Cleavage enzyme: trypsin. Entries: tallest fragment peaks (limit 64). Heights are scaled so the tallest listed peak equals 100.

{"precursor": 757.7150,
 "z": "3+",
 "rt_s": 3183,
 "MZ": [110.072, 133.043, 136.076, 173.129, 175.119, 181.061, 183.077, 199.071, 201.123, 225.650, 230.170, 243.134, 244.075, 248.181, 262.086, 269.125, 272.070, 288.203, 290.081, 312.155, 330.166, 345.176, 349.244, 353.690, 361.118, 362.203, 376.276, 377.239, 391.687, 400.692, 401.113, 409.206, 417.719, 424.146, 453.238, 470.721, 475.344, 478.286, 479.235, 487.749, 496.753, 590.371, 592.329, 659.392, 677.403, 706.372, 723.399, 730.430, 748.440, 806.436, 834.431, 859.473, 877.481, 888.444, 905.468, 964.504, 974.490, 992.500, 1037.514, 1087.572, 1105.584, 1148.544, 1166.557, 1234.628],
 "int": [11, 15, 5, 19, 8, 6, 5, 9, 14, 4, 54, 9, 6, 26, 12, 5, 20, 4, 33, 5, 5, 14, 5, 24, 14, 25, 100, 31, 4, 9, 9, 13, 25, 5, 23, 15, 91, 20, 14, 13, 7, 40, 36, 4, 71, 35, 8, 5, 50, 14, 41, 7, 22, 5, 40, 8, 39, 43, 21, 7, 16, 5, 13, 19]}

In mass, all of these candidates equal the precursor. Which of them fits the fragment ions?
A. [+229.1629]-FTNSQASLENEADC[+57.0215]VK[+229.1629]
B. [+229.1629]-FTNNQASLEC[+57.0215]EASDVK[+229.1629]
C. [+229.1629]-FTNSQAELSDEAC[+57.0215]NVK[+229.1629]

Candidate B: [+229.1629]-FTNNQASLEC[+57.0215]EASDVK[+229.1629]. For the b and y ions, the match counts are 5 for A, 17 for B and 5 for C.

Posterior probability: 0.99
Explained peaks: {"133.04": "imm C(cam)", "173.13": "int. SL-CO", "201.12": "int. SL", "230.17": "cleaved tag", "243.13": "int. LE", "262.09": "int. EC[+57.0215]-CO", "272.07": "int. EC[+57.0215]-H2O", "290.08": "int. EC[+57.0215]", "312.16": "int. SLE-H2O", "330.17": "int. SLE", "349.24": "a1", "361.12": "int. C[+57.0215]EA", "376.28": "y1", "377.24": "b1", "475.34": "y2", "478.29": "b2", "590.37": "y3", "592.33": "b3", "659.39": "y4-H2O", "677.40": "y4", "706.37": "b4", "730.43": "y5-H2O", "748.44": "y5", "806.44": "a5", "834.43": "b5", "859.47": "y6-H2O", "877.48": "y6", "888.44": "b6-NH3", "905.47": "b6", "964.50": "a7", "974.49": "b7-H2O", "992.50": "b7", "1037.51": "y7", "1087.57": "b8-H2O", "1105.58": "b8", "1148.54": "y8-H2O", "1166.56": "y8", "1234.63": "b9"}